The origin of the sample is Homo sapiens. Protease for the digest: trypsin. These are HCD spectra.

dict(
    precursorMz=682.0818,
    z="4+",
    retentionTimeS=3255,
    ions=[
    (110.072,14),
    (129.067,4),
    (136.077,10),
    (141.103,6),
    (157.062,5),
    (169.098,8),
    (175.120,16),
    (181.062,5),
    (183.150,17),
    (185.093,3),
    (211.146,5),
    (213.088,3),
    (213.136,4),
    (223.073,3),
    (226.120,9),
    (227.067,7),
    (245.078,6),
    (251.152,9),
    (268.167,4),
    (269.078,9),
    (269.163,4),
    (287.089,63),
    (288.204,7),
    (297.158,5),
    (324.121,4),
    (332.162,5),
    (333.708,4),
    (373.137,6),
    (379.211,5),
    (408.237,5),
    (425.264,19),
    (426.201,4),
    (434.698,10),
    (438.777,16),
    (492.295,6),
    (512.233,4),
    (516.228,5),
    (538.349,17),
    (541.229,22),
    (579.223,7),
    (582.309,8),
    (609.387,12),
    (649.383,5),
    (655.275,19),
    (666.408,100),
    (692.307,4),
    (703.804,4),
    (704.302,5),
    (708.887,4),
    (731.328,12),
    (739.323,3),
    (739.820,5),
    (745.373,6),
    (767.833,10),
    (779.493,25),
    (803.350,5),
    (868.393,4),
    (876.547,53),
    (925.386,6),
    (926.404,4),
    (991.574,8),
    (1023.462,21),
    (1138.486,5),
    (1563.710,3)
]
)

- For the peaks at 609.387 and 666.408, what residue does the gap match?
  The interval measures 57.021 and matches glycine (G), residue mass 57.021.

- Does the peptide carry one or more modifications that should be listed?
  Yes. To report: acetylation on the N-terminus.

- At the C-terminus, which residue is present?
  Residue: arginine (R).

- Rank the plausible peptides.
  [Acetyl]-EDPAYLHYYDPAGAEDPLGAIHLR - 99%

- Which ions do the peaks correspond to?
  - 110.072: H immonium
- 129.067: internal AG
- 136.077: Y immonium
- 141.103: internal PA-CO
- 169.098: internal PA
- 175.120: y1+
- 183.150: internal PL-CO
- 185.093: internal DP-CO
- 211.146: internal PL
- 213.088: internal DP
- 213.136: y3++
- 226.120: internal PAG
- 227.067: internal ED-H2O
- 245.078: internal ED
- 251.152: internal LH
- 268.167: internal PLG
- 269.078: b2-H2O+
- 287.089: b2+
- 288.204: y2+
- 297.158: internal PAGA
- 332.162: internal PAY
- 333.708: y6++
- 373.137: internal GAED
- 379.211: internal GAIH
- 408.237: y3-NH3+
- 425.264: y3+
- 426.201: internal PAGAE
- 434.698: b7++
- 438.777: y8++
- 516.228: b8++
- 538.349: y4+
- 541.229: internal PAGAED
- 579.223: internal HYYD
- 582.309: internal PAYLH
- 609.387: y5+
- 649.383: y6-NH3+
- 655.275: b10++
- 666.408: y6+
- 703.804: b11++
- 704.302: b11++ isotope
- 708.887: y14++
- 731.328: b6+
- 739.323: b12++
- 739.820: b12++ isotope
- 745.373: internal PAYLHY
- 767.833: b13++
- 779.493: y7+
- 803.350: b14++
- 868.393: b7+
- 876.547: y8+
- 925.386: b16++
- 991.574: y9+

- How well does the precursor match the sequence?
  The error is +5.9 ppm relative to the theoretical m/z of 682.0778.

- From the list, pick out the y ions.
  y1, y2, y3, y4, y5, y6, y7, y8, y9 and y14.

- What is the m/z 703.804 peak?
  m/z 703.804 is b11++: the first 11 residues (EDPAYLHYYDP), charge 2+.